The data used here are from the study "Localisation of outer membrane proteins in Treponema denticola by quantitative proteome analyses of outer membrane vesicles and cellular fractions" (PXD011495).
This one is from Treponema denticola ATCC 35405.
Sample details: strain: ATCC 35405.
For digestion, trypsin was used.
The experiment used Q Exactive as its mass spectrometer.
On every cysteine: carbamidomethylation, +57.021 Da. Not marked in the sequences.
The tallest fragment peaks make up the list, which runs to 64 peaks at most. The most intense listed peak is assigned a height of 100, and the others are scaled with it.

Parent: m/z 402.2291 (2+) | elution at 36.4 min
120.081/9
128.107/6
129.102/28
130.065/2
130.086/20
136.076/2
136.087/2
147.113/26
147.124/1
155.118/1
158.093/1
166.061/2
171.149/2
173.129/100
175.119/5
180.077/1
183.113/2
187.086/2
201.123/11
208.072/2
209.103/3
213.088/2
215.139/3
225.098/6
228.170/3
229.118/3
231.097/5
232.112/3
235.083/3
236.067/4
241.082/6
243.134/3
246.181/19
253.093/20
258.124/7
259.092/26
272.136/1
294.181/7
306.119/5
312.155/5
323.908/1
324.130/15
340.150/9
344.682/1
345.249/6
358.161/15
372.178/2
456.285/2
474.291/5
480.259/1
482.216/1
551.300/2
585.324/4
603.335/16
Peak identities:
147.113	y1 +K
246.181	y2 +V
345.249	y3 +V
474.291	y4 +E
603.335	y5 +E
201.123	b2 +SL
129.102	y1-H2O
130.086	y1-NH3
228.170	y2-H2O
456.285	y4-H2O
585.324	y5-H2O
183.113	b2-H2O
312.155	b3-H2O
173.129	a2
215.139	int LE-CO
229.118	int EV
231.097	int EE-CO
241.082	int EE-H2O
243.134	int LE
259.092	int EE
340.150	int EEV-H2O
358.161	int EEV
372.178	int LEE
Likeliest peptide: SLEEVVK
How sure: confident, 99%
Next best: none
Modifications: none
Formula: C35H62N8O13
Precursor mass error: +0.0 ppm
Matched intensity: 73%
Bond coverage: 5 of 6
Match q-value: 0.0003
Protein: M18 family aminopeptidase (TDE_2589, Q73K28)
Protein positions: 57-63
Protein's organism: Treponema denticola